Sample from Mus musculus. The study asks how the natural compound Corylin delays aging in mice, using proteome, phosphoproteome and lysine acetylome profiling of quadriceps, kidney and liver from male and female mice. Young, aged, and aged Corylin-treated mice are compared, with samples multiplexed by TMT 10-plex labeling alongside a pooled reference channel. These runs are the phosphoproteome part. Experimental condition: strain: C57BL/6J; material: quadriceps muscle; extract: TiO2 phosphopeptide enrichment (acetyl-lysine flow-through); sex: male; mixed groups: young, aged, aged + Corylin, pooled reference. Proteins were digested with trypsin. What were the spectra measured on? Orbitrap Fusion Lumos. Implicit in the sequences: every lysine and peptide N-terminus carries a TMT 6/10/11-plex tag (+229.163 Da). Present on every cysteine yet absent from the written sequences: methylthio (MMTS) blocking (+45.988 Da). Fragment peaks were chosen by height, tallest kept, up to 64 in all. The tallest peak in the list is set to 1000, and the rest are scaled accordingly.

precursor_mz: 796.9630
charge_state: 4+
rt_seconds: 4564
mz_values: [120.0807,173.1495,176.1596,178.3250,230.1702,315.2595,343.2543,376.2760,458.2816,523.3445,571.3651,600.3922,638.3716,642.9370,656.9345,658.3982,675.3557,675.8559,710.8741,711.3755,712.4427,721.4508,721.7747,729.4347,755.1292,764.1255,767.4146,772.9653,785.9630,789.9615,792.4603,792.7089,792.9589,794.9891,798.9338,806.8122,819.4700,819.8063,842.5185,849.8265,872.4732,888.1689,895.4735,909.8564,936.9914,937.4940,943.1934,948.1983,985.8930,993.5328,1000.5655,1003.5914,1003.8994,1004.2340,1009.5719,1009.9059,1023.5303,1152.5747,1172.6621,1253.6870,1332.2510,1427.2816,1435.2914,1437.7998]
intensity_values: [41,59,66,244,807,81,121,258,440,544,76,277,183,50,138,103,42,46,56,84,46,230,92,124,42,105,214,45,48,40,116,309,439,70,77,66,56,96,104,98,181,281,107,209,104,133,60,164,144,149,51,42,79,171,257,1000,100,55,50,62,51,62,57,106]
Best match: IDLSAIKIEFSKEQQEDFK (99%)
Modifications: only the fixed ones
Molecular formula: C134[13C]16H242N28[15N]4O42
Precursor error: +0.8 ppm
Bond coverage: 17 of 18
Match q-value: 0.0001
Protein: Myosin light chain 1/3, skeletal muscle isoform (Myl1, P05977)
Position in protein: 32-50
Protein's organism: Mus musculus
Order taken from the database: S11-K12
Peaks accounted for: 230.1702 is tag ion | 523.3445 is y2 | 458.2816 is b2 | 792.9589 is p-NH3++++ 13C | 792.7089 is p-NH3++++ | 888.1689 is b17+++ | 600.3922 is b7++ | 376.2760 is y1 | 721.4508 is b9++ | 767.4146 is y4 | 909.8564 is y17+++ | 638.3716 is y3 | 872.4732 is y10++ | 948.1983 is y18+++ | 993.5328 is y12++ | 656.9345 is b8++ | 937.4940 is y11++ 13C | 729.4347 is b5 | 343.2543 is b1 | 792.4603 is p-H2O++++ | 895.4735 is y5 | 764.1255 is b14+++ | 842.5185 is b6 | 936.9914 is y11++ | 658.3982 is b4 | 1023.5303 is y6 | 849.8265 is b16+++ | 819.8063 is y14+++ 13C | 315.2595 is a1 | 798.9338 is y9++ | 571.3651 is b3 | 794.9891 is b10++ | 806.8122 is b15+++ | 819.4700 is y14+++ | 1152.5747 is y7 | 120.0807 is immonium F